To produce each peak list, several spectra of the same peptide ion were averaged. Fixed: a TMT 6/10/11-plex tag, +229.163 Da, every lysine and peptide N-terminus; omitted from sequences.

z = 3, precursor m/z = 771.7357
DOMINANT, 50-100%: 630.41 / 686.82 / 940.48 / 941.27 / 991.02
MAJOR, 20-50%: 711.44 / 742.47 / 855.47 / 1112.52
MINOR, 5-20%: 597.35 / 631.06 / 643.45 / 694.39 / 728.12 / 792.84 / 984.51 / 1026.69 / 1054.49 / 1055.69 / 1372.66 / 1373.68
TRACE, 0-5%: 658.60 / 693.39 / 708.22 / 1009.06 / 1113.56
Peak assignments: 597.35 [y5] | 630.41 [b9(2+)] | 643.45 [b4] | 686.82 [b10(2+)] | 693.39 [y6-18] | 694.39 [y6-17] | 711.44 [y6] | 742.47 [b5] | 792.84 [b12-18(2+)] | 855.47 [b6] | 940.48 [b14(2+)] | 941.27 [y8] | 984.51 [b7] | 991.02 [b15(2+)] | 1026.69 [b16(2+)] | 1054.49 [y9] | 1055.69 [y9 13C] | 1112.52 [b8] | 1113.56 [b8 13C] | 1372.66 [b10] | 1373.68 [b10 13C]
Likeliest peptide: LNADVLEQFITENYTASR
Reliability: 99%
Modified residues: only the fixed ones
Calculated monoisotopic mass: 2312.1851 Da
Share of listed intensity explained: 94%

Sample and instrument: The analysed material came from Zea mays. MS2 fragmentation method: CID. The fragment scans are low resolution (about ±0.5 m/z).